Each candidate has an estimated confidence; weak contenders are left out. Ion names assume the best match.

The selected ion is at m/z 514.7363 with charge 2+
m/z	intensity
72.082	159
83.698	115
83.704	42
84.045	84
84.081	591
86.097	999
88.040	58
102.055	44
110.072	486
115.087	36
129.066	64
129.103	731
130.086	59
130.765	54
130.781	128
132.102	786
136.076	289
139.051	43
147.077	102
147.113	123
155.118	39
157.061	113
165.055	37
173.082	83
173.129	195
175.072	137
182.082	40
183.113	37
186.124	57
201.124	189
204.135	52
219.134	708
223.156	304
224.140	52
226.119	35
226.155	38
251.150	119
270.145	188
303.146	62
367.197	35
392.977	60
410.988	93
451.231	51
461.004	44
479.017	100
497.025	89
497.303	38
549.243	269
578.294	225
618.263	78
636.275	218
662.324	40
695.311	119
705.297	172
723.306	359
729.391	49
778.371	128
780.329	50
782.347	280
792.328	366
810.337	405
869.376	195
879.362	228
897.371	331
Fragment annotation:
mz,ion
86.097,immonium L/I
132.102,y(1)
219.134,y(2)
810.337,b(7)
792.328,b(7)-18
723.306,b(6)
897.371,b(8)
136.076,immonium Y
782.347,a(7)
549.243,b(4)
879.362,b(8)-18
636.275,b(5)
869.376,a(8)
201.124,y(2)-18
705.297,b(6)-18
175.072,internal-SS
695.311,a(6)
157.061,internal-SS-18
147.077,internal-SS-28
618.263,b(5)-18
303.146,b(2)-17
88.040,immonium D
Suggested sequence: YRNDSSSSL
Conf.: 99%
Lower-ranked matches: nothing close
Explained intensity: 56%
Precursor neutral mass: 1027.458 Da

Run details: The material is from Homo sapiens. Note that the peptides were measured with no protease digestion. The experiment used Q Exactive HF as its mass spectrometer.